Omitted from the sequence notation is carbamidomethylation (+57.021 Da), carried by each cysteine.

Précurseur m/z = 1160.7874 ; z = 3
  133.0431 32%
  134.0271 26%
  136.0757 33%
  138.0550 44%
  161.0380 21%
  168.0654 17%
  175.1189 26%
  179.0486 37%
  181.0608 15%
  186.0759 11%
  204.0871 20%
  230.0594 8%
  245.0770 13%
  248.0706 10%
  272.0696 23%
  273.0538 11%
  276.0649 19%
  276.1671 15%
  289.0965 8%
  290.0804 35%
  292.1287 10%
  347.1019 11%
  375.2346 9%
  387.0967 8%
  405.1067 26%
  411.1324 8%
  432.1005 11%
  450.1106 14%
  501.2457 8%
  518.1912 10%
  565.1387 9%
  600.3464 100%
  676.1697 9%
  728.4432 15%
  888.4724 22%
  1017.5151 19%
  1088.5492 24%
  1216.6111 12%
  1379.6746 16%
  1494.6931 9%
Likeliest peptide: CQ(deam)CDELCSYYQSCCADYQAECKPQVTR (95%)
Elemental formula: C139H210N40O53S6; Precursor mass error: +3.2 ppm; Matched intensity: 72%; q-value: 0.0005; From protein: Vitronectin (VTN, F6V881); Location: 38-64; Neutral mass: 3479.340 Da; Stretches of unproven order: C1-Q2, E5-A15, P23-Q24
What each peak is: {"133.04": "a1", "136.08": "imm Y", "175.12": "y1", "230.06": "int. CS-18", "245.08": "int. DE", "248.07": "int. CS", "272.07": "b2-18", "273.05": "b2-17", "276.06": "int. CD", "276.17": "y2", "290.08": "b2", "292.13": "int. YQ", "347.10": "int. CAD", "375.23": "y3", "405.11": "int. Q(deam)CD", "411.13": "int. CSY", "432.10": "b3-18", "450.11": "b3", "518.19": "int. CDEL", "565.14": "b4", "600.35": "y5", "676.17": "b5-18", "728.44": "y6", "888.47": "y7", "1017.52": "y8", "1088.55": "y9", "1216.61": "y10", "1379.67": "y11", "1494.69": "y12"}

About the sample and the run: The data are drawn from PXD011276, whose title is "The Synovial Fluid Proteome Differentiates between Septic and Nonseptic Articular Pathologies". The sample was taken from Equus caballus. Experimental condition: material: synovial fluid; health: healthy; collection: post mortem, abattoir; extract: ProteoMiner low-abundance protein enrichment, on-bead tryptic digest. The digestion used trypsin. The instrument used was Q Exactive.